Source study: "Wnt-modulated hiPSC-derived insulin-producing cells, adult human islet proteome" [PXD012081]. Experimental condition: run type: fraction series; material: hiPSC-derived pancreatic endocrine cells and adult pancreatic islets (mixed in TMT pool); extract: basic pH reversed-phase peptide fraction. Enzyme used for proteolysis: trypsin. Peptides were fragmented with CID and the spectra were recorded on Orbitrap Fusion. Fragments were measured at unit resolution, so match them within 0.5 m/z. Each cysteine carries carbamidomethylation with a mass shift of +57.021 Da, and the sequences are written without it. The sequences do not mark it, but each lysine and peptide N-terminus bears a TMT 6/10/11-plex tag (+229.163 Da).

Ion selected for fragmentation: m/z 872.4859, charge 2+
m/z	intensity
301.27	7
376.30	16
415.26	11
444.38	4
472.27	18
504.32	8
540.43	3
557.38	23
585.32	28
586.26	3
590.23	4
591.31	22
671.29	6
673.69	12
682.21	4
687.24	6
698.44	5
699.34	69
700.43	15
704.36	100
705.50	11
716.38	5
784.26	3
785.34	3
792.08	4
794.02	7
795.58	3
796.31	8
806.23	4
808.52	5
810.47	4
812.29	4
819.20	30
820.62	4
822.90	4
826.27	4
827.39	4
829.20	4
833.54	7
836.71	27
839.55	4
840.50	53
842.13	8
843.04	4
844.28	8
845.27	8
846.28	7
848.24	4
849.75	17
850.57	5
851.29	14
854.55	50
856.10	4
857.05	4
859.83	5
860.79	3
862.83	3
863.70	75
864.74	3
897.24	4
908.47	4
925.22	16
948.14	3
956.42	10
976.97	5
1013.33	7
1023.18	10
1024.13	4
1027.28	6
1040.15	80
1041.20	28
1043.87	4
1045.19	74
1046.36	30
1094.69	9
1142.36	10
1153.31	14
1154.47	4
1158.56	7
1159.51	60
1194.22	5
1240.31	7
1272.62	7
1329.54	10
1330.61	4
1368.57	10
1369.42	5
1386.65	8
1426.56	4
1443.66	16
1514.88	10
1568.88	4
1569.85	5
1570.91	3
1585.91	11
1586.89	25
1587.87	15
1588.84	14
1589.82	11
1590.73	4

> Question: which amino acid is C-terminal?
Lysine (K)

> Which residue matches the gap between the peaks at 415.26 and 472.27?
For a gap of 57.01, the match is glycine (G), with residue mass 57.02.

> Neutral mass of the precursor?
Evaluating 2 × (m/z − 1.00728) gives 1742.957 Da.

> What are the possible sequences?
ANGINPEDLSQK 0.99

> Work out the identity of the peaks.
y1 at 376.30; y2 at 504.32; y3 at 591.31; y4 at 704.36; y5 at 819.20; y7 at 1045.19; y8 at 1159.51; y9 at 1272.62; y10 at 1329.54; y11 at 1443.66; b1 at 301.27; b2 at 415.26; b3 at 472.27; b4 at 585.32; b5 at 699.34; b6 at 796.31; b7 at 925.22; b8 at 1040.15; b9 at 1153.31; b11 at 1368.57; y4-NH3 at 687.24; y11-NH3 at 1426.56; b5-NH3 at 682.21; b7-NH3 at 908.47; a4 at 557.38; a5 at 671.29; precursor-H2O++ at 863.70; b4 iso1 at 586.26; b5 iso1 at 700.43; y4 iso1 at 705.50; b8 iso1 at 1041.20; y7 iso1 at 1046.36; b9 iso1 at 1154.47; y10 iso1 at 1330.61; b11 iso1 at 1369.42

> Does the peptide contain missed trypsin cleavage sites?
There are none.

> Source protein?
Amyloid-beta A4 precursor protein-binding family A member 1 (APBA1, Q02410), residues 618 to 629; number of other genes with the same peptide: 1.

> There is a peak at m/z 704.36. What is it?
The peak at m/z 704.36 is the ion y4, which here means the last 4 residues (LSQK), charge 1+.